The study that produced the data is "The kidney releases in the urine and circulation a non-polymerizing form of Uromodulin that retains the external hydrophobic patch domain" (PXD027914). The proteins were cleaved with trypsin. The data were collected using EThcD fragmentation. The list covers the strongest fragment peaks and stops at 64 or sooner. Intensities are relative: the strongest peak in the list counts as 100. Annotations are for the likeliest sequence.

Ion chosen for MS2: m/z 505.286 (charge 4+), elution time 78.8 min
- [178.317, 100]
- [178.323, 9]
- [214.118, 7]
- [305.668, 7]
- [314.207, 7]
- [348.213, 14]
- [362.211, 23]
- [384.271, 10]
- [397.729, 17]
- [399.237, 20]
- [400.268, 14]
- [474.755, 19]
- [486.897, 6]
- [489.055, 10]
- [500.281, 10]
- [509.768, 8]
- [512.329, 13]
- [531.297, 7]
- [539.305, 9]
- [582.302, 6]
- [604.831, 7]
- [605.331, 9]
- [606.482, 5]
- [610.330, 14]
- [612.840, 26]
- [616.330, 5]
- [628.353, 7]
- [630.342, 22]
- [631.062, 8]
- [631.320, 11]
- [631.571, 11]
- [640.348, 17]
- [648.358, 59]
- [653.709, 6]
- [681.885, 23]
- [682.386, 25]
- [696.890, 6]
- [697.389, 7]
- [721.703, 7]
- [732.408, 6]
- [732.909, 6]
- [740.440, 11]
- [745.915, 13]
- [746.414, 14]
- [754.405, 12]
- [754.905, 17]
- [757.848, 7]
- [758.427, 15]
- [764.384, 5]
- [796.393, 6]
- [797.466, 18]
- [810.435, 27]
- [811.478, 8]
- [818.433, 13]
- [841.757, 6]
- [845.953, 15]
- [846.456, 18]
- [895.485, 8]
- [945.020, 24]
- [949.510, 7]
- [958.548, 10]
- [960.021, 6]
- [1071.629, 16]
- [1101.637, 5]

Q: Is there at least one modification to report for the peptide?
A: None to report.

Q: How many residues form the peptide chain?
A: 18 residues long.

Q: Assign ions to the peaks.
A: 539.305 y10²⁺; 612.840 y11²⁺; 648.358 y12²⁺; 400.268 z4; 474.755 z9²⁺; 531.297 z10²⁺; 604.831 z11²⁺; 640.348 z12²⁺; 696.890 z13²⁺; 754.405 z14²⁺; 818.433 z15²⁺; 610.330 b5; 305.668 b5²⁺; 362.211 b6²⁺; 397.729 b7²⁺; 384.271 c3; 512.329 c4; 740.440 c6; 811.478 c7; 958.548 c8; 1071.629 c9; 681.885 c12²⁺; 745.915 c13²⁺; 810.435 c14²⁺; 845.953 c15²⁺; 895.485 c16²⁺; 945.020 c17²⁺; 949.510 z9+H; 605.331 z11²⁺ iso1; 682.386 c12²⁺ iso1; 697.389 z13²⁺ iso1; 746.414 c13²⁺ iso1; 754.905 z14²⁺ iso1; 846.456 c15²⁺ iso1

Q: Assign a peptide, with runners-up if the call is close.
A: IRPQDIAFLHPGQEAVVK [99%]

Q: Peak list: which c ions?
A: c3, c4, c6, c7, c8, c9, c12, c13, c14, c15, c16 and c17.

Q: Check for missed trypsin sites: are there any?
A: Count: 0.